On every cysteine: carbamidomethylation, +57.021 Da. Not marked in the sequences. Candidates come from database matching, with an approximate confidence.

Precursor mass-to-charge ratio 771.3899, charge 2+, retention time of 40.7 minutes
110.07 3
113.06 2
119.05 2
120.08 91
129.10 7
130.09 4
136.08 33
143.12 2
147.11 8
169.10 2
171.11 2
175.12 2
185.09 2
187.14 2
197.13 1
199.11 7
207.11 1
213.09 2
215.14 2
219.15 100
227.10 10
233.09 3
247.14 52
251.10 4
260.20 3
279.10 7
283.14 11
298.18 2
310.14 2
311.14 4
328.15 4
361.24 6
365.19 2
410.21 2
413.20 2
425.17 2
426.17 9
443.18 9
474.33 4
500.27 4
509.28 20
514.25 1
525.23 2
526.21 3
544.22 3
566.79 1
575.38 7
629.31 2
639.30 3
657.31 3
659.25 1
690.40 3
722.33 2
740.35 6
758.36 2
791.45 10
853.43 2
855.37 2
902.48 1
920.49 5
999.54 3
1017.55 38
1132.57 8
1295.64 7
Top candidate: VFYDPETDTLTIK - near certain
PTMs: none; Formula: C71H108N14O24; Share of listed intensity explained: 91%; Bond coverage: 11 of 12; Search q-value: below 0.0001; Source protein: Nucleoid-associated protein VSAL_I1059 (VSAL_I1059, B6EIV0); Position in protein: 307-319; Protein's organism: Aliivibrio salmonicida; Precursor neutral mass: 1540.765 Da; Residues the ladder does not order: V1-F2
Assignments: Imm-F 120.08; y1-H2O 129.10; y1-NH3 130.09; Imm-Y 136.08; y1 147.11; internal DP-CO 185.09; internal TL-CO 187.14; internal TL-H2O 197.13; internal PE-CO 199.11; internal DP 213.09; internal TL 215.14; a2 219.15; internal PE 227.10; b2 247.14; internal YD-CO 251.10; y2 260.20; internal YD 279.10; internal FY-CO 283.14; internal PET-H2O 310.14; internal FY 311.14; internal PET 328.15; y3 361.24; b3 410.21; internal FYD 426.17; internal DPET 443.18; y4 474.33; y9-H2O²⁺ 500.27; y9²⁺ 509.28; b4 525.23; internal PETDT 544.22; y10²⁺ 566.79; y5 575.38; internal PETDTL 657.31; y6 690.40; y7 791.45; y8-H2O 902.48; y8 920.49; y9-H2O 999.54; y9 1017.55; y10 1132.57; y11 1295.64

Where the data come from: The sample originates from Aliivibrio salmonicida LFI1238. Conditions of this sample: strain: LFI1238; medium: minimal medium with 1% beta-chitin as sole carbon source; time: mid-exponential phase. Proteins were proteolysed with trypsin. Instrument and fragmentation method: Q Exactive, HCD.